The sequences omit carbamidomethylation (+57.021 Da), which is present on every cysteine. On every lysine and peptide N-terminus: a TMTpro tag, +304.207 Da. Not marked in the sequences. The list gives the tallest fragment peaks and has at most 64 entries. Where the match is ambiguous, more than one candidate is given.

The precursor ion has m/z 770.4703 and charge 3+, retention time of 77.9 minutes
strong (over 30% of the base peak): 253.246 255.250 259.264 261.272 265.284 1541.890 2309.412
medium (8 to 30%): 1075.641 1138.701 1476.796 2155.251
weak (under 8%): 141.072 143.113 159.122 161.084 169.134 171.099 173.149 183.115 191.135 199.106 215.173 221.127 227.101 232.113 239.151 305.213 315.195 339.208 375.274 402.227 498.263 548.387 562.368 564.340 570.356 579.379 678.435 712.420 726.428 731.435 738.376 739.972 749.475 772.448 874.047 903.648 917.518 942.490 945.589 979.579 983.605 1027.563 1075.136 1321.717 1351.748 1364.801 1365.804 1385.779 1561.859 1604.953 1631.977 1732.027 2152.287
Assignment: ASTAAKPEPVAVQK
Estimated confidence: fairly high
Elemental formula: C85[13C]21H180N20[15N]6O29 | Matched intensity: 14% | Cleavages seen: 7 of 13 | Protein's organism: Cricetulus griseus | Residues whose order the peaks leave open: A1-T3, A4-K6, P7-E8, Q13-K14
Fragment annotation: 305.213 intact tag; 564.340 b3; 579.379 y2; 678.435 y3; 731.435 b9++; 749.475 y4; 772.448 b10-NH3++; 945.589 y6; 1138.701 b6; 1364.801 b8; 1365.804 b8 iso1; 1631.977 b11; 2309.412 parent

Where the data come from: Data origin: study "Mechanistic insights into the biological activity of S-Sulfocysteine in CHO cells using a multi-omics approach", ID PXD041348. Sample from Cricetulus griseus. Sample conditions: run type: fraction series; strain: CHO-K1 GS; material: cells; extract: tryptic peptides, high pH reversed-phase fraction; fraction: fraction 3. Protein cleavage by trypsin. These spectra were measured on timsTOF Pro.